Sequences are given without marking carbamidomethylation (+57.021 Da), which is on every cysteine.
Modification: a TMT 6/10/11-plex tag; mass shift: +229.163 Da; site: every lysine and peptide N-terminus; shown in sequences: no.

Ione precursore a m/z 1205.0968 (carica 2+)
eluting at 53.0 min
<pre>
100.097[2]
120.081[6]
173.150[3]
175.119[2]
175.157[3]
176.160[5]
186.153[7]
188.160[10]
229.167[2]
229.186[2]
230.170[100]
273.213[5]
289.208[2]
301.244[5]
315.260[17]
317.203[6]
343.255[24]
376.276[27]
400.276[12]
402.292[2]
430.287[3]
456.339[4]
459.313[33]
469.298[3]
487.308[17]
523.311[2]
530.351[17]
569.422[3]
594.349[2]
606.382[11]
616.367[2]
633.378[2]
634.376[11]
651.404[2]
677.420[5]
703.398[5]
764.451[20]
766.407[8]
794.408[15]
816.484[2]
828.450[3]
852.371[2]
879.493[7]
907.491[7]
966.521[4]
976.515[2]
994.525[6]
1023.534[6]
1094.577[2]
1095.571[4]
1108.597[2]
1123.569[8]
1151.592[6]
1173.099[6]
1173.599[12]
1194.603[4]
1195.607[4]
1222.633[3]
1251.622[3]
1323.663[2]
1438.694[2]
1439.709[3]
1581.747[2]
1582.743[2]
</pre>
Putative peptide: LGSFCLSEAGAGSDSFAM[Oxidation]K, confident
Calculated monoisotopic mass: 2408.1758 Da
Precursor error: +1.4 ppm
Intensity explained: 82%
Backbone bonds with an ion: 14 of 18
Stretches of unproven order: A11-D14, S15-F16
Peak assignments:
376.276 y1
523.311 y2
594.349 y3
828.450 y5
343.255 b1
400.276 b2
487.308 b3
634.376 b4
794.408 b5
907.491 b6
994.525 b7
1123.569 b8
1194.603 b9
1251.622 b10
1581.747 b14
530.351 y3-CH4SO
677.420 y4-CH4SO
764.451 y5-CH4SO
1023.534 y8-CH4SO
1151.592 y10-CH4SO
1222.633 y11-CH4SO
1438.694 y13-CH4SO
469.298 b3-H2O
616.367 b4-H2O
976.515 b7-H2O
315.260 a1
459.313 a3
606.382 a4
766.407 a5
879.493 a6
1095.571 a8
1173.099 parent-CH4SO^2+
120.081 imm. F
230.170 whole tag
1173.599 parent-CH4SO^2+ 13C
1195.607 b9 13C
1582.743 b14 13C

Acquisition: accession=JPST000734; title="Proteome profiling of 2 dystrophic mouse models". Species sampled: Mus musculus. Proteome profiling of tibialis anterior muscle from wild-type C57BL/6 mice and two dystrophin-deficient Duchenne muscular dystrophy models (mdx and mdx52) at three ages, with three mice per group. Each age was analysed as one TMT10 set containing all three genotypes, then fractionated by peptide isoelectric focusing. Experimental condition: strain: C57BL/6 background; material: tibialis anterior muscle; health: mixed: healthy and Duchenne muscular dystrophy models; multiplexed genotypes: wild type, mdx, mdx52 (3 mice each); fraction: IEF fraction 40. Cleavage enzyme: trypsin. Peptides were fragmented with HCD and the spectra were recorded on Q Exactive.